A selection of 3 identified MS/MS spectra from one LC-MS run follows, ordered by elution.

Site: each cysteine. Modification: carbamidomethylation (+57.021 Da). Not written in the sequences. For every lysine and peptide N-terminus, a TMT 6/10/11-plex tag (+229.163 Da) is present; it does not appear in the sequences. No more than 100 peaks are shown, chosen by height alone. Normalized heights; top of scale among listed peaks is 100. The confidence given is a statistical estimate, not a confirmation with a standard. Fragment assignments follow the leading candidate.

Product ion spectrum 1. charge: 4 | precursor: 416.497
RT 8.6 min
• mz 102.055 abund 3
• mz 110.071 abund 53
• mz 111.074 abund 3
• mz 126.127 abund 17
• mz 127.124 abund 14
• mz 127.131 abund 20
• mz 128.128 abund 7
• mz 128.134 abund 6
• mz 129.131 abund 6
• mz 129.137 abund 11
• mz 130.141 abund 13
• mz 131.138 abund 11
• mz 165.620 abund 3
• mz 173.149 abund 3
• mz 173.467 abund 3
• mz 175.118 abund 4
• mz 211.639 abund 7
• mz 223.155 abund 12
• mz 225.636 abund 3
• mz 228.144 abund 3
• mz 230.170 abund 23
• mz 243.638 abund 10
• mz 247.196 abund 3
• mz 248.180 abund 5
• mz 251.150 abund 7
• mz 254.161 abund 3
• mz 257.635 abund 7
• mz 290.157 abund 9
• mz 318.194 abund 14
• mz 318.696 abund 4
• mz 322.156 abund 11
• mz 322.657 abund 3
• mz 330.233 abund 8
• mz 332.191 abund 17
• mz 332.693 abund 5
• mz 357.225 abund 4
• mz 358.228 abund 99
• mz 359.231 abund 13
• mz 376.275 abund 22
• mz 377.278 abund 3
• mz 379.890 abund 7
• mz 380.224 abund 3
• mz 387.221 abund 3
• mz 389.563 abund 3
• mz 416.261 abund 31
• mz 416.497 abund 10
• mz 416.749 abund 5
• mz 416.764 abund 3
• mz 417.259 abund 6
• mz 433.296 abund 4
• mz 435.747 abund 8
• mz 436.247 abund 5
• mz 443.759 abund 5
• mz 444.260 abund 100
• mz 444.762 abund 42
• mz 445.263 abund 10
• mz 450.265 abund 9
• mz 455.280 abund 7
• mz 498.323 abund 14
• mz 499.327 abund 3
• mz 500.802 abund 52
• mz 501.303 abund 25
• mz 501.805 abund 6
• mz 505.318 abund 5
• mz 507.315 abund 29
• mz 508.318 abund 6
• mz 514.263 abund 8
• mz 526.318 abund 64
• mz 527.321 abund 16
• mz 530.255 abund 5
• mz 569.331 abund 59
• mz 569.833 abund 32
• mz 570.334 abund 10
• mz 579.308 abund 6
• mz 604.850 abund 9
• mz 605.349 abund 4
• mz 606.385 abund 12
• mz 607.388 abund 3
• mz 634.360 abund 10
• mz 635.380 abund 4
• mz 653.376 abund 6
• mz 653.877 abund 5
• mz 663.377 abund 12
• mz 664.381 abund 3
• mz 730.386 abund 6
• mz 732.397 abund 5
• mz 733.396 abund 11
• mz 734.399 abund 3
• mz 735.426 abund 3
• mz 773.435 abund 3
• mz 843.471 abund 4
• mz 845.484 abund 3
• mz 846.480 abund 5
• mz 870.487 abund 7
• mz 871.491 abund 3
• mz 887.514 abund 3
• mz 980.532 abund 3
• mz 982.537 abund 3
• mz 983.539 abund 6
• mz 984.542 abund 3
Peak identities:
376.275  y(1) +K
505.318  y(2) +E
634.360  y(3) +E
887.514  y(5) +PR
444.260  y(5)^2+
500.802  y(6)^2+ +I
569.331  y(7)^2+ +H
379.890  y(7)^3+
604.850  y(8)^2+ +A
653.376  y(9)^2+ +P
358.228  b(1) +Q
455.280  b(2) +P
526.318  b(3) +A
663.377  b(4) +H
332.191  b(4)^2+
773.435  y(4)-NH3
387.221  y(4)-NH3^2+
870.487  y(5)-NH3
435.747  y(5)-NH3^2+
330.233  a(1)
498.323  a(3)
635.380  a(4)
416.497  p^4+
223.155  internal HI-CO
251.150  internal HI
254.161  internal PR
102.055  imm. E
110.071  imm. H
230.170  intact tag
126.127  reporter ion
127.124  reporter ion
127.131  reporter ion
128.128  reporter ion
128.134  reporter ion
129.131  reporter ion
129.137  reporter ion
130.141  reporter ion
131.138  reporter ion
111.074  imm. H isotope
332.693  b(4)^2+ isotope
359.231  b(1) isotope
377.278  y(1) isotope
380.224  y(7)^3+ isotope
416.749  p^4+ isotope
436.247  y(5)-NH3^2+ isotope
444.762  y(5)^2+ isotope
445.263  y(5)^2+ 2nd isotope
499.327  a(3) isotope
501.303  y(6)^2+ isotope
501.805  y(6)^2+ 2nd isotope
527.321  b(3) isotope
569.833  y(7)^2+ isotope
570.334  y(7)^2+ 2nd isotope
605.349  y(8)^2+ isotope
653.877  y(9)^2+ isotope
664.381  b(4) isotope
871.491  y(5)-NH3 isotope
Peptide call: QPAHIPREEK [confident]
Modifications: only the fixed ones
Elemental formula: C68[13C]8H125N19[15N]2O20
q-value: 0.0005
Stretches of unproven order: P6-R7

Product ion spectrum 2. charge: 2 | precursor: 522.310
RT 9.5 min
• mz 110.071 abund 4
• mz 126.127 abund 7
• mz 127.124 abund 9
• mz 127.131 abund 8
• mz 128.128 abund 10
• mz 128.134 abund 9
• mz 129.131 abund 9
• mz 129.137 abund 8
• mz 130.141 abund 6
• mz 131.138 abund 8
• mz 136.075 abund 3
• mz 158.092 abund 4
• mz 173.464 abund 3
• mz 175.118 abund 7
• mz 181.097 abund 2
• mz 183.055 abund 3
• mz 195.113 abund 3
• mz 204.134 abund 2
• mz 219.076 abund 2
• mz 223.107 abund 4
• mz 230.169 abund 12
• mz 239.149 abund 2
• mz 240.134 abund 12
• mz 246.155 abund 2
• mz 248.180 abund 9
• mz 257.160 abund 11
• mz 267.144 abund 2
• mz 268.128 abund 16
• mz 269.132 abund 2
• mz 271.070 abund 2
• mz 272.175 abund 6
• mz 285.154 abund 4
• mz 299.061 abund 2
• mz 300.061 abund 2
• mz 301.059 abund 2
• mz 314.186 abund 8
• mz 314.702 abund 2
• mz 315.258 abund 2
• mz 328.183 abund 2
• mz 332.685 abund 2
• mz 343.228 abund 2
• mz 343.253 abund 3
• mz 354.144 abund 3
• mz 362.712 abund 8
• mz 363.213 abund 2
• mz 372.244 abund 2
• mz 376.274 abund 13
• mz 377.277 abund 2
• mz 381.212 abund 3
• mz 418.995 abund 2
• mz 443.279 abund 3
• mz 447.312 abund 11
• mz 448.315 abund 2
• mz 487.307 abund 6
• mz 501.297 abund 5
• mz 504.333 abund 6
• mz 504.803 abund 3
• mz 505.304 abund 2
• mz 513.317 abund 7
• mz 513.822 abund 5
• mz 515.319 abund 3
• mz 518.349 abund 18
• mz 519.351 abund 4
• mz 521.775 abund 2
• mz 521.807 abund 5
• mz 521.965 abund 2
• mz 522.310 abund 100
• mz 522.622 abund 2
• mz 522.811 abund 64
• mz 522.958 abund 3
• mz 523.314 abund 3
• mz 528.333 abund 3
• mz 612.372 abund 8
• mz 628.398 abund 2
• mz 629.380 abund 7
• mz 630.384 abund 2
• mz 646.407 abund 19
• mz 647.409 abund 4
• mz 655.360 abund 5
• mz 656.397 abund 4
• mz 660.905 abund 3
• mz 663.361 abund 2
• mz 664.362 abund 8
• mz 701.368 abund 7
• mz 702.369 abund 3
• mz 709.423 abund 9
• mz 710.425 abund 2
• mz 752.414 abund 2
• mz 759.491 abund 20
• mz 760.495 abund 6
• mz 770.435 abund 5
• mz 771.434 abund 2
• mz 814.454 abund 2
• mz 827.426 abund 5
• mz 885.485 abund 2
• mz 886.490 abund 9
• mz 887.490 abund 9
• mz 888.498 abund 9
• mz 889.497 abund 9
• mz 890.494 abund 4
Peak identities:
175.118  y(1) +R
701.368  y(6)
343.253  b(1) +I
528.333  b(3) +GQ
656.397  b(4) +Q
770.435  b(5) +N
158.092  y(1)-NH3
257.160  y(2)-NH3
315.258  a(1)
628.398  a(4)
522.310  p^2+
230.169  intact tag
126.127  reporter ion
127.124  reporter ion
127.131  reporter ion
128.128  reporter ion
128.134  reporter ion
129.131  reporter ion
129.137  reporter ion
130.141  reporter ion
131.138  reporter ion
522.811  p^2+ isotope
523.314  p^2+ 2nd isotope
702.369  y(6) isotope
771.434  b(5) isotope
Peptide call: IGQQNVR [fairly confident]
Modifications: only the fixed ones
Elemental formula: C41[13C]4H79N14[15N]O13
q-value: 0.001
Stretches of unproven order: G2-Q3

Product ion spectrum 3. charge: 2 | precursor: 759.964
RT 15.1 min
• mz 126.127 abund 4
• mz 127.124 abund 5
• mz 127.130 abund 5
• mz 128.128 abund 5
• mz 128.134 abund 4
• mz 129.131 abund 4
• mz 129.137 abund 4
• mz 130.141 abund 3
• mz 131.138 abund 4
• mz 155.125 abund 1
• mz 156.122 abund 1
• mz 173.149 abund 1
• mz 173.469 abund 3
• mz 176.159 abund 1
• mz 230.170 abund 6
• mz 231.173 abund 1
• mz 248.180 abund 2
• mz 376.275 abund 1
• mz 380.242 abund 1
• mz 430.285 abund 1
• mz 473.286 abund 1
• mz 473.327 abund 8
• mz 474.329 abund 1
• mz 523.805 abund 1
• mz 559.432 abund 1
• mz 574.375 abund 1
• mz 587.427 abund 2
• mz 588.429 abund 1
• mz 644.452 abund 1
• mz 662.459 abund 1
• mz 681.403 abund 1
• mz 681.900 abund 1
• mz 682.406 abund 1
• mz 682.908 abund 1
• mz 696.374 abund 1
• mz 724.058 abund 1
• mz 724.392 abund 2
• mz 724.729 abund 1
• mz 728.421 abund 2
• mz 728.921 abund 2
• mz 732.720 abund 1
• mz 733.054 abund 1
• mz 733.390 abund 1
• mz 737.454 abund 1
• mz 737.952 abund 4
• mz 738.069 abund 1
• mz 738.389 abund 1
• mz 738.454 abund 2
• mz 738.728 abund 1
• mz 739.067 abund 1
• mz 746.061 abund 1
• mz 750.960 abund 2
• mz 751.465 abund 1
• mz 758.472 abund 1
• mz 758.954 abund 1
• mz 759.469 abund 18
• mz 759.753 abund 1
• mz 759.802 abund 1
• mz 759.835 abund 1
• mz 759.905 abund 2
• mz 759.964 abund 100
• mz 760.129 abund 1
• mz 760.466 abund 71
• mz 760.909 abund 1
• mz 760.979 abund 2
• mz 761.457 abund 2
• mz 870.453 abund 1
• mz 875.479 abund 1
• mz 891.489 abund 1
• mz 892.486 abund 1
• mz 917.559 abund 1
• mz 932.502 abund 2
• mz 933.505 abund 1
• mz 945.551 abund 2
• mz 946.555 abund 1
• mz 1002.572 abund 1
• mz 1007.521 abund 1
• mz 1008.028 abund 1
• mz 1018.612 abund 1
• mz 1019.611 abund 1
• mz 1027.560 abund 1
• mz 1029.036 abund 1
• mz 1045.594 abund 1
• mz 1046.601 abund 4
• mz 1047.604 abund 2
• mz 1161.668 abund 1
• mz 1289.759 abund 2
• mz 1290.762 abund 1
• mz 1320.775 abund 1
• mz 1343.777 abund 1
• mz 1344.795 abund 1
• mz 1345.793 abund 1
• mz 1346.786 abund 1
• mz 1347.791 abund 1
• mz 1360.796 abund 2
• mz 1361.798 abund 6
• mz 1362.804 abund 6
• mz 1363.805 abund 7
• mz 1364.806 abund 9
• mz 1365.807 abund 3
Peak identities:
376.275  y(1) +K
473.327  y(2) +P
574.375  y(3) +T
875.479  y(5) +DW
932.502  y(6) +G
587.427  b(1) +K
644.452  b(2) +G
945.551  b(4) +DW
473.286  b(4)^2+
1046.601  b(5) +T
523.805  b(5)^2+
559.432  a(1)
917.559  a(4)
1018.612  a(5)
750.960  p-H2O^2+
759.964  p^2+
230.170  intact tag
126.127  reporter ion
127.124  reporter ion
127.130  reporter ion
128.128  reporter ion
128.134  reporter ion
129.131  reporter ion
129.137  reporter ion
130.141  reporter ion
131.138  reporter ion
231.173  intact tag isotope
474.329  y(2) isotope
588.429  b(1) isotope
751.465  p-H2O^2+ isotope
760.466  p^2+ isotope
933.505  y(6) isotope
946.555  b(4) isotope
1019.611  a(5) isotope
1047.604  b(5) isotope
Peptide call: KGDWTPK [fairly confident]
Modifications: only the fixed ones
Elemental formula: C62[13C]12H118N13[15N]3O17
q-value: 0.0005
Stretches of unproven order: D3-W4

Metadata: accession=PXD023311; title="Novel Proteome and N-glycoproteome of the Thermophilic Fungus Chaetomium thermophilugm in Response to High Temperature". The origin of the sample is Thermochaetoides thermophila. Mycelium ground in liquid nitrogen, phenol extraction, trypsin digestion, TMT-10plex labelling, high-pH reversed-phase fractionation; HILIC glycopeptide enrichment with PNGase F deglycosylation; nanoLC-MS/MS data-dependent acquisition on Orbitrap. Experimental condition: strain: CGMCC 3.17990; material: mycelium; medium: CCM medium; time: 3 days growth; temperature: 30, 50 and 55 °C mixed in one TMT set; fraction: 16. The proteins had been digested by trypsin. The instrument was Q Exactive Plus, and the fragmentation method was HCD.